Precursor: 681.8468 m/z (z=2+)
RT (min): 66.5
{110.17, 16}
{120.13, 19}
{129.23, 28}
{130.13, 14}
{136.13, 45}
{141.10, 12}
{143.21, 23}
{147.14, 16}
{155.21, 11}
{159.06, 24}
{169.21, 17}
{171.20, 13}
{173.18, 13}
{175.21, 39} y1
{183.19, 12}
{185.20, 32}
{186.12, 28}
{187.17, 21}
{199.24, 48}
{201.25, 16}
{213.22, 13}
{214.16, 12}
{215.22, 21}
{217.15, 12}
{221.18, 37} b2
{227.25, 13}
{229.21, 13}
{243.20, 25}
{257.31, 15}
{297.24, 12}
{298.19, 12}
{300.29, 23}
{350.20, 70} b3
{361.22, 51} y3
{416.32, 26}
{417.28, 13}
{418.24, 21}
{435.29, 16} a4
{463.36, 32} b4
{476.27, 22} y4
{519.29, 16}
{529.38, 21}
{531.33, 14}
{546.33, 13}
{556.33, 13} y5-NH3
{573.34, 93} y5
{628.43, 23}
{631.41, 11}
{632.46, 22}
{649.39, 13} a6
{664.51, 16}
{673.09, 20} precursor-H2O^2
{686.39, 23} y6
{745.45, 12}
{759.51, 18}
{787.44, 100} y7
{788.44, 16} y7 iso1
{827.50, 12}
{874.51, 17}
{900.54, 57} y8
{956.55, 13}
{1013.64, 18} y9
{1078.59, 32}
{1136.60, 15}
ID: YGELLTLPN(deam)ADR (prob. 0.98)
Molecular formula: C60H95N15O21
Mass error: -2.7 ppm
Cleavages seen: 9 of 11
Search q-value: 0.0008
Precursor neutral mass: 1361.679 Da

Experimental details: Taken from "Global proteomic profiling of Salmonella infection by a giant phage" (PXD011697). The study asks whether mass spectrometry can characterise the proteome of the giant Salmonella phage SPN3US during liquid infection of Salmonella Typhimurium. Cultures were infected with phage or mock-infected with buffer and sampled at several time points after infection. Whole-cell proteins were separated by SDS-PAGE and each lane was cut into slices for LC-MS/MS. Conditions of this sample: organism: Salmonella enterica serovar Typhimurium; material: cells; medium: M9CA medium with glucose. Peptides were generated by digestion with trypsin. Measured on Orbitrap Fusion Lumos. MS2 resolution: low (0.5 m/z tolerance).